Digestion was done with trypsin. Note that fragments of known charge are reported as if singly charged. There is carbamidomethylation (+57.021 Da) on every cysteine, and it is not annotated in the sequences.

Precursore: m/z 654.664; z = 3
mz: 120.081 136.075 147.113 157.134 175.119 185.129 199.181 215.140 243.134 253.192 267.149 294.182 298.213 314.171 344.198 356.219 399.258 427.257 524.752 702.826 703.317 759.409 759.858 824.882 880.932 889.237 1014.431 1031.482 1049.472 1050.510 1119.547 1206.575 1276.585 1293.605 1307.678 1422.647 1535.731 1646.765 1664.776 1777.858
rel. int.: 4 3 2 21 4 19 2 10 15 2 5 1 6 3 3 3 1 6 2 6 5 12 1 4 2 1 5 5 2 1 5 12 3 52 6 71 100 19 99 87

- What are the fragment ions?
  - y(1)+, 175.12
- y(6)+, 759.41
- y(9)++, 524.75
- y(10)+, 1119.55
- y(11)+, 1206.58
- y(12)+, 1293.61
- y(13)+, 1422.65
- y(14)+, 1535.73
- y(15)+, 1664.78
- y(16)+, 1777.86
- b(2)+, 185.13
- b(3)+, 298.21
- b(4)+, 427.26
- y(9)-NH3+, 1031.48
- y(12)-NH3+, 1276.59
- y(13)-H2O++, 702.83
- y(13)-NH3++, 703.32
- y(14)-NH3++, 759.86
- y(15)-H2O+, 1646.77
- a(2)+, 157.13
- a(4)+, 399.26
- int(LE-CO), 215.14
- int(LE), 243.13
- int(LLE), 356.22

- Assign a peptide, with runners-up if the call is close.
  ALLELESSASSDEAVRER (confidence 99%)

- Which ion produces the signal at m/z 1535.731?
  m/z 1535.731, ion y(14)+, the last 14 residues (LESSASSDEAVRER), charge 1+.